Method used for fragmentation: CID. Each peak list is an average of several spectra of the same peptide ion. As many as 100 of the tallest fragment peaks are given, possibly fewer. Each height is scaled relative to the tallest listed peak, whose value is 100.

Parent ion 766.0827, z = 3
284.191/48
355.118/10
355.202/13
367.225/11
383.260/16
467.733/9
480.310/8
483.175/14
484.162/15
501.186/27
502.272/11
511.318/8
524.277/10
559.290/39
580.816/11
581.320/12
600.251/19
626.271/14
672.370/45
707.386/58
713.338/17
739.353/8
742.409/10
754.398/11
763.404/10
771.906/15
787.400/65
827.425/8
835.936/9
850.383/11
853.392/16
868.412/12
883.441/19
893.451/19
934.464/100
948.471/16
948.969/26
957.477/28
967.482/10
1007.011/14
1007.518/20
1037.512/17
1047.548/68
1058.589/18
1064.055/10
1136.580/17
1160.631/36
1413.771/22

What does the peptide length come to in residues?
21 residues in total.

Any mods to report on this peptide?
Nope.

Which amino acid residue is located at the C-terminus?
That is lysine (K).

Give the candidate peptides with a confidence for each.
GILVQDQEPGVILFDIGFAHK, 0.99

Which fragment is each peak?
284.191 (b3); 355.202 (y3); 367.225 (internal PGVI); 383.260 (b4); 467.733 (y8++); 480.310 (internal PGVIL); 501.186 (internal QDQE); 502.272 (y4); 511.318 (b5); 524.277 (y9++); 559.290 (y5); 580.816 (y10++); 581.320 (y10++ 13C); 672.370 (y6); 707.386 (y13++); 754.398 (b7); 763.404 (y14-NH3++); 771.906 (y14++); 787.400 (y7); 827.425 (y15-NH3++); 835.936 (y15++); 883.441 (b8); 893.451 (y16++); 934.464 (y8); 948.471 (y17-H2O++); 948.969 (y17-NH3++); 957.477 (y17++); 1007.011 (y18++); 1007.518 (y18++ 13C); 1037.512 (b10); 1047.548 (y9); 1136.580 (b11); 1160.631 (y10); 1413.771 (y13)

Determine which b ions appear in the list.
b3, b4, b5, b7, b8, b10 and b11.